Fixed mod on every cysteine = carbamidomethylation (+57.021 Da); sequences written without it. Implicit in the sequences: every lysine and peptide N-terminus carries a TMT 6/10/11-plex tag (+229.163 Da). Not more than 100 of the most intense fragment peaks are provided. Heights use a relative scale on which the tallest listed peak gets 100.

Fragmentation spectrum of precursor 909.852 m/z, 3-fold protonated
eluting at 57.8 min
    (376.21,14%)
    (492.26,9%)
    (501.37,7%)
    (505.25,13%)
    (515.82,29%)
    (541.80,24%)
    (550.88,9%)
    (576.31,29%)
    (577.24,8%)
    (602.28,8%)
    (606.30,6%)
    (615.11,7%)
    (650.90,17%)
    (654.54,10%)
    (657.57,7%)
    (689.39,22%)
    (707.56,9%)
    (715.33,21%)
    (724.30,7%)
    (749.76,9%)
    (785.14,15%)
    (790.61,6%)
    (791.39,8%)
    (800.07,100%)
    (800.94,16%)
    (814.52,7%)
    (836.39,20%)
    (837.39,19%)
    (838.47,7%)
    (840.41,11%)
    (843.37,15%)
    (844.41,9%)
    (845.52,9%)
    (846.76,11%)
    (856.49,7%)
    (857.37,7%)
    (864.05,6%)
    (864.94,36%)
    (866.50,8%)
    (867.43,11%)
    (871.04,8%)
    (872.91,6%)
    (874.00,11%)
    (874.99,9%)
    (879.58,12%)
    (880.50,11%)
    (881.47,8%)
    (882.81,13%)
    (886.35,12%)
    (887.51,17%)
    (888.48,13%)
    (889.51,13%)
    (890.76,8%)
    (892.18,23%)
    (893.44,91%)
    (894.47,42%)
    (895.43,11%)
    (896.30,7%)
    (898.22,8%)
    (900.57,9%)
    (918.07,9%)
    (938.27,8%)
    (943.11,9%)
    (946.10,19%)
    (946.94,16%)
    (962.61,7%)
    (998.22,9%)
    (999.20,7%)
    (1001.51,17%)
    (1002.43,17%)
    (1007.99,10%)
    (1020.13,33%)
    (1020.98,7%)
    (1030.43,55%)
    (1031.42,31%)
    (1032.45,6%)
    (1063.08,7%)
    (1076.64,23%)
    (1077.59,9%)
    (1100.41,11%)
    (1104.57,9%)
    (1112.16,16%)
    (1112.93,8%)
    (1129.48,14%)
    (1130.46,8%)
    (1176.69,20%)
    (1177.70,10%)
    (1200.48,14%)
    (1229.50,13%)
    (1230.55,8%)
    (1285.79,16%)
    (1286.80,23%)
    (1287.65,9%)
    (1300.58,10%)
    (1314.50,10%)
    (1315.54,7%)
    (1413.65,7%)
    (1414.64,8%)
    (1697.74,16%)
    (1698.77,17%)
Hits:
  VCLIQGTVEALNAVHGFIAEK - confident
Calculated monoisotopic mass: 2726.5195 Da; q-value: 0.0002; From protein: RNA-binding protein Nova-1 (NOVA1, P51513); Location: 99-119; Measured neutral mass: 2726.534 Da
Fragment matches: 376.21 = y1, 505.25 = y2, 576.31 = y3, 689.39 = y4, 836.39 = y5, 893.44 = y6, 1030.43 = y7, 515.82 = y7^2+, 1129.48 = y8, 749.76 = y12^2+, 814.52 = y13^2+, 864.05 = y14^2+, 943.11 = y16^2+, 602.28 = b3, 715.33 = b4, 843.37 = b5, 900.57 = b6, 1001.51 = b7, 1100.41 = b8, 1229.50 = b9, 1300.58 = b10, 650.90 = b10^2+, 1413.65 = b11, 707.56 = b11^2+, 800.07 = b13^2+, 918.07 = b15^2+, 1020.13 = b17^2+, 1076.64 = b18^2+, 1112.16 = b19^2+, 1176.69 = b20^2+, 840.41 = b14-H2O^2+, 1200.48 = y9 or y20^2+, 577.24 = y3 iso1, 844.41 = b5 iso1, 894.47 = y6 iso1, 1031.42 = y7 iso1, 1130.46 = y8 iso1, 1230.55 = b9 iso1, 1414.64 = b11 iso1

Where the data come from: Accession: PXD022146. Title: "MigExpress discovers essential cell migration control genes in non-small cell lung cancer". Sampled organism(s): Homo sapiens. Conditions of this sample: material: cultured cells (cell lysate); medium: RPMI with 10% FBS. The protease here was trypsin. Acquisition: CID on Orbitrap Fusion Lumos. Fragment tolerance: 0.5 m/z.